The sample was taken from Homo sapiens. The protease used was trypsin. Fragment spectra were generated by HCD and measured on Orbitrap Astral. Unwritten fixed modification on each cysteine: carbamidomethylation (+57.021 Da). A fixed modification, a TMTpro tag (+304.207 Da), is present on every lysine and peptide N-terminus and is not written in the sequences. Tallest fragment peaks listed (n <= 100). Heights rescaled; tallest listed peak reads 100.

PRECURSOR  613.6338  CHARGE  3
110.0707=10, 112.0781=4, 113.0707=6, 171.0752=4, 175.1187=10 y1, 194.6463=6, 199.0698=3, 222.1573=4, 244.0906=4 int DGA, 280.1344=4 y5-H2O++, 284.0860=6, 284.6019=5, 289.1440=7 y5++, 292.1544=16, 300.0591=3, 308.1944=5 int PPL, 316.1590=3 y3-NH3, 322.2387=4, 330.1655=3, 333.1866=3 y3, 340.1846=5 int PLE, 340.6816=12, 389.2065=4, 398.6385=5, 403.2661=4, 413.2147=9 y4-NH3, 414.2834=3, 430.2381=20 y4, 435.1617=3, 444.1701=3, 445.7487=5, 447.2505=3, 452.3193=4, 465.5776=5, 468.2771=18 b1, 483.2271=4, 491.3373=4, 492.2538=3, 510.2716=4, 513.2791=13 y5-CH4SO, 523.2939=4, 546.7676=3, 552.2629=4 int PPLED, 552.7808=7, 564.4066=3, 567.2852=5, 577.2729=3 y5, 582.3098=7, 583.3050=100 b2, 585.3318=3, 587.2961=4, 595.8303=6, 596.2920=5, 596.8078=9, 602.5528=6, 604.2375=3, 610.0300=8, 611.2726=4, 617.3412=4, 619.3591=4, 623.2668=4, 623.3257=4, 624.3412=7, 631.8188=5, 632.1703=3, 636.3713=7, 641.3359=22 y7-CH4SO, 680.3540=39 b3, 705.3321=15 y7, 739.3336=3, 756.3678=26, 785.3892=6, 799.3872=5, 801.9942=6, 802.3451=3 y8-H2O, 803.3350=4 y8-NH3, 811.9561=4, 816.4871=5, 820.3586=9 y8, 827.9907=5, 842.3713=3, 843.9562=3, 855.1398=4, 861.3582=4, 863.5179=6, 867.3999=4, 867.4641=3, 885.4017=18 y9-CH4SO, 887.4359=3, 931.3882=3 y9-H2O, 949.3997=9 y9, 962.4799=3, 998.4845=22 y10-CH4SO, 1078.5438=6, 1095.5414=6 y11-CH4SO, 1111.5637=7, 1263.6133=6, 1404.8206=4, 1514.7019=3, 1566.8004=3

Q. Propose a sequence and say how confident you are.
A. YDPPLEDGAM[+15.9949]PSAR
ID confidence: near certain
Alternatives: none in contention

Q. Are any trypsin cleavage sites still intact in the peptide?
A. None present.

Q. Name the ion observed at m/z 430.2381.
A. The signal at m/z 430.2381 corresponds to y4, namely the last 4 residues (PSAR), charge 1+.

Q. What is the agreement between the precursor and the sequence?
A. Theory gives m/z 613.6353; the error is then -2.5 ppm.